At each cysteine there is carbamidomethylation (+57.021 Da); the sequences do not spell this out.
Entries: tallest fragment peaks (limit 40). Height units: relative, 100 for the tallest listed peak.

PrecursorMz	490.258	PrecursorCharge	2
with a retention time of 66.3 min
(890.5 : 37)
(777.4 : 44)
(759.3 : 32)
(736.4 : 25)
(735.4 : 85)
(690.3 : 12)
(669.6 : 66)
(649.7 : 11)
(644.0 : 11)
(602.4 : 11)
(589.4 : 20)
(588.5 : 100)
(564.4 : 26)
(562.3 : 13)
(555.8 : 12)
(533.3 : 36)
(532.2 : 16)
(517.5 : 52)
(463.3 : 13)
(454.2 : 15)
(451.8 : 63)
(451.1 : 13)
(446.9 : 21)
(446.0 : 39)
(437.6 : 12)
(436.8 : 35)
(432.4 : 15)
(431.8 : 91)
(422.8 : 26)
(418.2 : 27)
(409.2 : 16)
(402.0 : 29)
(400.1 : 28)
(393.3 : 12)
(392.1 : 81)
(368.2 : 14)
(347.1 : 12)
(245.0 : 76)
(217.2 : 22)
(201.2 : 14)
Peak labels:
m/z 418.2: y4
m/z 588.5: y6
m/z 735.4: y7
m/z 368.2: y7++
m/z 245.0: b2
m/z 392.1: b3
m/z 562.3: b5
m/z 690.3: b6
m/z 777.4: b7
m/z 890.5: b8
m/z 759.3: b7-H2O
m/z 393.3: b3 13C
m/z 589.4: y6 13C
m/z 736.4: y7 13C
Call: DEFVAKSIA
P(correct): 95%
Competing matches: none in contention
Mods: none
Formula: C44H70N10O15
Calculated monoisotopic mass: 978.5022 Da
Matched intensity: 45%
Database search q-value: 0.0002
Source protein: DNA-directed RNA polymerase I subunit rpa1 (rpa1, P15398)
Organism: Schizosaccharomyces pombe

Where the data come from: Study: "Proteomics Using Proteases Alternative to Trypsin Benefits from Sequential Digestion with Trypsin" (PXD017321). The specimen is from Schizosaccharomyces pombe OY26. Cells lysed in RIPA with protease inhibitors, short in-gel run on 4-12% Bis-Tris gel, reduction/alkylation, in-gel digestion (AspN or GluC, 16 h), C18 StageTip desalting; nanoLC C18 110 min gradient, Orbitrap Elite, top-20 CID in ion trap. Experimental condition: strain: oy26; material: whole cell lysate; extract: in-gel digest with AspN. The digest was prepared with Asp-N. Fragmentation by CID; spectra measured on LTQ Orbitrap Elite. Fragment masses are of low resolution, good to about 0.5 m/z.